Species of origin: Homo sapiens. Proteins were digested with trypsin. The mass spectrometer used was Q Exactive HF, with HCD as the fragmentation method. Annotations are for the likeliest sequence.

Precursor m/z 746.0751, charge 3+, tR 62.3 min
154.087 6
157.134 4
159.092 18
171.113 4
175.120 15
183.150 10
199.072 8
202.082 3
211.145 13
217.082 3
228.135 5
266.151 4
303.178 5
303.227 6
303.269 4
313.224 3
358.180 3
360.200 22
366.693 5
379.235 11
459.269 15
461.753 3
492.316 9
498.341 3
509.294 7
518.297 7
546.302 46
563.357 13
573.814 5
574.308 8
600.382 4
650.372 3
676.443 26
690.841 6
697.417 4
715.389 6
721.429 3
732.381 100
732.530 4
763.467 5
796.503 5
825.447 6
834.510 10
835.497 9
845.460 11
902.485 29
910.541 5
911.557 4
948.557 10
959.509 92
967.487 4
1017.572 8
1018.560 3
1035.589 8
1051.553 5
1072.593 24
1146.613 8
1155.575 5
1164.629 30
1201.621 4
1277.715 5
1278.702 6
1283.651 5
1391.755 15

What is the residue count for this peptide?
Its length is 21 residues.

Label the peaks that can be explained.
175.120 y1 +R, 303.178 y2 +Q, 360.200 y3 +G, 459.269 y4 +V, 546.302 y5 +S, 732.381 y6 +W, 366.693 y6++, 845.460 y7 +I, 902.485 y8 +G, 959.509 y9 +G, 1072.593 y10 +L, 211.145 b2 +IP, 379.235 b4 +PA, 492.316 b5 +I, 676.443 b6 +K(prop), 763.467 b7 +S, 834.510 b8 +A, 948.557 b9 +N, 1035.589 b10 +S, 518.297 b10++, 1164.629 b11 +E, 1277.715 b12 +L, 1391.755 b14 +GG, 358.180 y6-NH3++, 1017.572 b10-H2O, 1018.560 b10-NH3, 509.294 b10-H2O++, 1146.613 b11-H2O, 573.814 b11-H2O++, 574.308 b11-NH3++, 183.150 a2, 171.113 internal-LG, 199.072 internal-SE-H2O, 202.082 internal-NS, 217.082 internal-SE, 228.135 internal-LGG, 266.151 internal-PPA, 563.357 internal-PPAIK(prop), 159.092 imm W

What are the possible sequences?
IPPAIK(prop)SANSELGGIWSVGQR
Confidence: highly likely

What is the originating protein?
COP9 signalosome complex subunit 8 (COPS8, Q99627), residues 60 to 80.